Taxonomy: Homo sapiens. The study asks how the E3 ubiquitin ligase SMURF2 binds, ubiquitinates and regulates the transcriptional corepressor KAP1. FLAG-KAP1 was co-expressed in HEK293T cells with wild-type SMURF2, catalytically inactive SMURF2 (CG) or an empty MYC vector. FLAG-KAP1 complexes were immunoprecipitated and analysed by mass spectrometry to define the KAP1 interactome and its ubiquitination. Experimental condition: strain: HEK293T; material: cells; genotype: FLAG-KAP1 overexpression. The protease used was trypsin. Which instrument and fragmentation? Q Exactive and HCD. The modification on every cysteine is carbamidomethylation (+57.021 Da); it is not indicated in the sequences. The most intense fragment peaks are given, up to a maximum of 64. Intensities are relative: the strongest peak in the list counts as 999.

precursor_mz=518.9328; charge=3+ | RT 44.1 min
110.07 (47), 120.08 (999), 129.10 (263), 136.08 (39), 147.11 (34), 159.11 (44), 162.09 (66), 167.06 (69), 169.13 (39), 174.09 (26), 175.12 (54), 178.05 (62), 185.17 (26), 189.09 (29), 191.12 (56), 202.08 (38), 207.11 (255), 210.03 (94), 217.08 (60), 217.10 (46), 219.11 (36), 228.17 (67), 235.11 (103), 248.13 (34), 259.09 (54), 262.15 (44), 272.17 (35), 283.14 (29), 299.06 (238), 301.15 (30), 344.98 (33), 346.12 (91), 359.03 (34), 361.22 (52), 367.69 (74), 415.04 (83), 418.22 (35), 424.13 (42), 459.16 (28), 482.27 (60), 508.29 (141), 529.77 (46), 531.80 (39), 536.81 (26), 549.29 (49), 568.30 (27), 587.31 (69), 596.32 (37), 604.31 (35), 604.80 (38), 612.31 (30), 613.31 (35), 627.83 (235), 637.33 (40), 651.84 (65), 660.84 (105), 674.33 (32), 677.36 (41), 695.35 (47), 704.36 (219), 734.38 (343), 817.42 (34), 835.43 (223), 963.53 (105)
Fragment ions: y1 at 175.12 | y2 at 262.15 | y3 at 361.22 | y4 at 508.29 | y5 at 637.33 | y6 at 734.38 | y6++ at 367.69 | y7 at 835.43 | y7++ at 418.22 | y8 at 963.53 | y8++ at 482.27 | y9++ at 531.80 | y10++ at 596.32 | y11++ at 660.84 | y12++ at 704.36 | b2 at 235.11 | y7-H2O at 817.42 | y10-H2O++ at 587.31 | y11-H2O++ at 651.84 | y12-H2O++ at 695.35 | a2 at 207.11 | VK internal at 228.17 | EE internal at 259.09 | SEE internal at 346.12 | F immonium at 120.08
Likeliest peptide: FSEEVKTPEFVSR (confident)
Modifications: none
Calculated mass: 1553.7726 Da
Mass error: +2.6 ppm
Explained intensity: 60%
Backbone bonds with an ion: 12 of 12
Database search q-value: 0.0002
Protein match: Zinc finger protein 251 (ZNF251, Q9BRH9)
Protein's organism: Homo sapiens
Neutral mass: 1553.777 Da
Order not shown by the fragments: none